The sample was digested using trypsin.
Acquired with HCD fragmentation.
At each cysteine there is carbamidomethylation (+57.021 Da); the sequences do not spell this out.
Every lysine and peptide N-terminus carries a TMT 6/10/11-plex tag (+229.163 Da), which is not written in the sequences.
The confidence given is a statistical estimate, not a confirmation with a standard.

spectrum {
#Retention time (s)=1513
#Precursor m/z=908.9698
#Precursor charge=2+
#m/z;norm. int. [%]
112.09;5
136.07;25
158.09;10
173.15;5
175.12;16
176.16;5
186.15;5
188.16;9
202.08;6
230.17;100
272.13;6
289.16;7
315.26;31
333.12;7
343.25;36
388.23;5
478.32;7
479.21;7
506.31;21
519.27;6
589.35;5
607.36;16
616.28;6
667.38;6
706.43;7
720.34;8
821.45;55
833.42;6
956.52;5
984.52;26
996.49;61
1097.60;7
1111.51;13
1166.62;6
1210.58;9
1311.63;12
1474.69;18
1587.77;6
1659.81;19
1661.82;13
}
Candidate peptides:
#1 LYTVDYLSNMVGGR, confident
Modifications: only the fixed ones
Formula: C78[13C]4H130N19[15N]O24S
Backbone bonds with an ion: 11 of 13
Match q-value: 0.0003
Neutral mass: 1815.925 Da
Order taken from the database: S8-N9
Fragment matches:
m/z 230.17: cleaved tag
m/z 996.49: y9
m/z 821.45: b5
m/z 343.25: b1
m/z 315.26: a1
m/z 984.52: b6
m/z 136.07: Y immonium
m/z 506.31: b2
m/z 1474.69: y13
m/z 607.36: b3
m/z 175.12: y1
m/z 1111.51: y10
m/z 1311.63: y12
m/z 158.09: y1-NH3
m/z 1210.58: y11
m/z 720.34: y7
m/z 289.16: y3
m/z 478.32: a2
m/z 1097.60: b7
m/z 706.43: b4
m/z 333.12: int SNM
m/z 479.21: int YTVD
m/z 833.42: y8
m/z 519.27: y5
m/z 1166.62: b8-H2O
m/z 616.28: y6-NH3
m/z 202.08: int SN
m/z 272.13: y3-NH3
m/z 388.23: y4
m/z 956.52: a6
m/z 589.35: b3-H2O
m/z 112.09: R-NH3 immonium